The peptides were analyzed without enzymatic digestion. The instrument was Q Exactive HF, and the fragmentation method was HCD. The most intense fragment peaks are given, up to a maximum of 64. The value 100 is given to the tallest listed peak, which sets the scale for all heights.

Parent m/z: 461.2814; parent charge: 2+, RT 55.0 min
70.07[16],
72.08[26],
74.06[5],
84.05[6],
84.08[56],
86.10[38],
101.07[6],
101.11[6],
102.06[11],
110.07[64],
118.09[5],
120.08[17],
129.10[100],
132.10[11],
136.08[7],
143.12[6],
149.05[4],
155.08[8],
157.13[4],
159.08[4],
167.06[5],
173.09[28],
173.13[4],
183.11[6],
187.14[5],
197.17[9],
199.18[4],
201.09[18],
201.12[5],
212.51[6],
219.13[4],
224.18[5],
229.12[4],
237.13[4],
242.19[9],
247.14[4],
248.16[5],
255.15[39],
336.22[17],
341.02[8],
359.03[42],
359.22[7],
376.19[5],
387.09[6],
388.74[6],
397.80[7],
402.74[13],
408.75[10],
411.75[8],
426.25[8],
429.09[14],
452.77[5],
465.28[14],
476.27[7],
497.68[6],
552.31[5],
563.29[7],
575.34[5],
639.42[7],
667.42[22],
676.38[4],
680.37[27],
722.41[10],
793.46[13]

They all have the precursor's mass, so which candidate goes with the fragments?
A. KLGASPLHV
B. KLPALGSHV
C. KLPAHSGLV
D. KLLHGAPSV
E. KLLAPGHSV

A, sequence KLGASPLHV. Matched b and y fragment ions: 9 for A, 7 for B, 5 for C, 6 for D and 6 for E.

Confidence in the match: very high, 99%
Peak labels:
110.07: H immonium
84.08: K-17 immonium
255.15: y2
86.10: L/I immonium
680.37: y7
72.08: V immonium
667.42: b7
70.07: P immonium
465.28: y4
793.46: y8
402.74: b8^2+
242.19: b2
639.42: a7
101.11: a1
452.77: precursor-17^2+
552.31: y5
118.09: y1
224.18: b2-18
237.13: y2-18